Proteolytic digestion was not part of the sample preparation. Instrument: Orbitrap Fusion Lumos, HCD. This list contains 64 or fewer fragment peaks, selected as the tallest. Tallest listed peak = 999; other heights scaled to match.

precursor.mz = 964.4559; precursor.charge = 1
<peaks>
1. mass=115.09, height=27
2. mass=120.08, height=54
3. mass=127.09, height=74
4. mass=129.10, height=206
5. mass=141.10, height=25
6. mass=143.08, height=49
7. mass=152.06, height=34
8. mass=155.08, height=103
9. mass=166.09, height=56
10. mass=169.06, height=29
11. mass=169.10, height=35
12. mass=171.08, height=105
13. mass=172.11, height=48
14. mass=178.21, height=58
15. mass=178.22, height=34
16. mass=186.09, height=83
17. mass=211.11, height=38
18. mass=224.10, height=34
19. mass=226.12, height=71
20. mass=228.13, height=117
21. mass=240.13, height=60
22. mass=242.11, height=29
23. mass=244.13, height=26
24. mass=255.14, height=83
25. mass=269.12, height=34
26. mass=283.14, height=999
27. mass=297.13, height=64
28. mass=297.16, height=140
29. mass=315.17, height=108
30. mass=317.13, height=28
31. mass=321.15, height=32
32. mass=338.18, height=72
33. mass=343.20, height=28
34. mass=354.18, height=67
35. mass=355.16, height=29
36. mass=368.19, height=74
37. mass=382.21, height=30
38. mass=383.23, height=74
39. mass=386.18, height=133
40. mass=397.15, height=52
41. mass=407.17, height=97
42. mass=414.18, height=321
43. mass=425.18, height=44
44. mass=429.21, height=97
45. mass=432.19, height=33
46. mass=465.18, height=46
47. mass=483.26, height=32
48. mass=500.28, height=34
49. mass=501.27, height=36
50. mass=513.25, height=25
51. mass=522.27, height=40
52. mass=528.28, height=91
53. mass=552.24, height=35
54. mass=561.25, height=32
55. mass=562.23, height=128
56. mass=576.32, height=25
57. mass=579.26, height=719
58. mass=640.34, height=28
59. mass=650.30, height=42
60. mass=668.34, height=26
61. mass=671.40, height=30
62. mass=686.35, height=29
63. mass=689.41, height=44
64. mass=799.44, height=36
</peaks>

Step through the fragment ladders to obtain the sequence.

The precursor ion (m/z 964.4559, charge 1+) has a neutral mass of 963.449 Da.

Here is the y series, read from the C-terminus and starting from water plus a proton (19.018):
y1 166.09: +147.07 = F
y2 297.13: +131.04 = M
y3 425.18: +128.05 = Q
y5 579.26: +154.08 = a gap that may be G + P (this step gives no order)
y6 650.30: +71.04 = A
Intact peptide (MH+) less the final y ion: 314.16 = a gap that may be K + W, or Q + W (this step gives no order)

b ladder, read from the N-terminal end, beginning with a proton (1.007):
b2 228.13: +227.12 = a gap that may be A + R, or L/I + N, or Q + V (this step gives no order)
b3 315.17: +87.04 = S
b5 483.26: +168.09 = a gap that may be A + P (this step gives no order)
b7 668.34: +185.08 = a gap that may be A + N, or G + Q (this step gives no order)
Step from the last b ion to MH+ less water: 278.11 = a gap that may be D + Y, or F + M (this step gives no order)

Between the cleavages of b 483.26 and y 579.26, by the precursor mass: 97.06 = P
Between the cleavages of b 483.26 and y 425.18, by the precursor mass: 57.02 = G

The steps fix [227.12 Da]SAPGQMF, where a mass stands for residues that they leave open.

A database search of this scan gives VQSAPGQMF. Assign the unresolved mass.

227.12 Da is VQ, whose residues add up to 227.127.
Calculated mass 963.448 Da; observed 963.449 Da.

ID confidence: 99%
Peak identities: imm F (120.08), y1 (166.09), APG internal (226.12), b2 (228.13), PGQ internal (283.14), y2 (297.13), b3 (315.17), GQM internal (317.13), APGQ internal (354.18), b4-H2O (368.19), y3-H2O (407.17), PGQM internal (414.18), y3 (425.18), y4-NH3 (465.18), b5 (483.26), b6-H2O (522.27), y5-NH3 (562.23), y5 (579.26), a7 (640.34), y6 (650.30), b7 (668.34)